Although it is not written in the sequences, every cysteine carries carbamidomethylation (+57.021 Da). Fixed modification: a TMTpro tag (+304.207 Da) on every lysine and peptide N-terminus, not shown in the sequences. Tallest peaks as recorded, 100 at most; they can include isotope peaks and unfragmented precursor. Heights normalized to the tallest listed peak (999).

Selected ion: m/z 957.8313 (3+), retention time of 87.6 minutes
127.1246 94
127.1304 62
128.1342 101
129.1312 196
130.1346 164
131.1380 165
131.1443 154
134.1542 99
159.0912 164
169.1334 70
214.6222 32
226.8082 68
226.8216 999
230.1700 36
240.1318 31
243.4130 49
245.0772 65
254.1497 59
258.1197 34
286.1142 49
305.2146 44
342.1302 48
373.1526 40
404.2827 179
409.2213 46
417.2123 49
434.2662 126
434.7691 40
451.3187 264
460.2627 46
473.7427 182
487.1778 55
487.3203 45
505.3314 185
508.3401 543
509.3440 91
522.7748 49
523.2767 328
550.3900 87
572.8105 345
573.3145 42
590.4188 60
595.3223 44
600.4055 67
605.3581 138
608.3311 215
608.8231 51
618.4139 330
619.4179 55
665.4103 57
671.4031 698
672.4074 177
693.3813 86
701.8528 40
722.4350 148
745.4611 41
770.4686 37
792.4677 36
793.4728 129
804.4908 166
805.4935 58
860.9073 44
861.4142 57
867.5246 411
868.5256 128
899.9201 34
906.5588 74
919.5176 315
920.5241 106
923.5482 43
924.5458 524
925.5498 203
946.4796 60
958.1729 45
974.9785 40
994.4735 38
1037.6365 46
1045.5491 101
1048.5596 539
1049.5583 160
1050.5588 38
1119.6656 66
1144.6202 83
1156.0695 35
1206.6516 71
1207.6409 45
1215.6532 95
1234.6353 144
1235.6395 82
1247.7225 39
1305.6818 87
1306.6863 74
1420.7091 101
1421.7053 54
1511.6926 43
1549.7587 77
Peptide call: VTIWDEWADENGNLGPVYGK (confidence 99%)
Calculated mass: 2870.4736 Da
Mass error: -0.5 ppm
Share of listed intensity explained: 64%
Bond coverage: 17 of 19
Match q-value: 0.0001
Protein match: Thymidylate synthase (thyA, Q6MID2)
Position in protein: 77-96
Precursor neutral mass: 2870.472 Da
Residues the ladder does not order: N11-N13
Peak labels: 127.12 [reporter ion] | 127.13 [reporter ion] | 128.13 [reporter ion] | 129.13 [reporter ion] | 130.13 [reporter ion] | 131.14 [reporter ion] | 131.14 [reporter ion] | 134.15 [reporter ion] | 159.09 [imm. W] | 245.08 [int(DE)] | 254.15 [int(GPV)] | 286.11 [int(NGN)] | 305.21 [whole tag] | 373.15 [int(WAD)] | 404.28 [b1] | 417.21 [int(GPVY)] | 434.27 [y5^2] | 434.77 [y5^2 isotope] | 451.32 [y1] | 487.32 [b2-H2O] | 505.33 [b2] | 508.34 [y2] | 509.34 [y2 isotope] | 590.42 [a3] | 600.41 [b3-H2O] | 618.41 [b3] | 619.42 [b3 isotope] | 671.40 [y3] | 672.41 [y3 isotope] | 770.47 [y4] | 804.49 [b4] | 805.49 [b4 isotope] | 867.52 [y5] | 868.53 [y5 isotope] | 919.52 [b5] | 920.52 [b5 isotope] | 924.55 [y6] | 925.55 [y6 isotope] | 1037.64 [y7] | 1048.56 [b6] | 1049.56 [b6 isotope] | 1050.56 [b6 2nd isotope] | 1206.65 [a7] | 1234.64 [b7] | 1235.64 [b7 isotope] | 1305.68 [b8] | 1306.69 [b8 isotope] | 1420.71 [b9] | 1421.71 [b9 isotope] | 1549.76 [b10]

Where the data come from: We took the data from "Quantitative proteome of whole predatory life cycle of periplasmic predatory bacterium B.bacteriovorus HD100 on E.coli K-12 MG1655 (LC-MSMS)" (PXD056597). Sample origin: Bdellovibrio bacteriovorus HD100. The digestion used trypsin. Spectra were acquired on Orbitrap Fusion Lumos.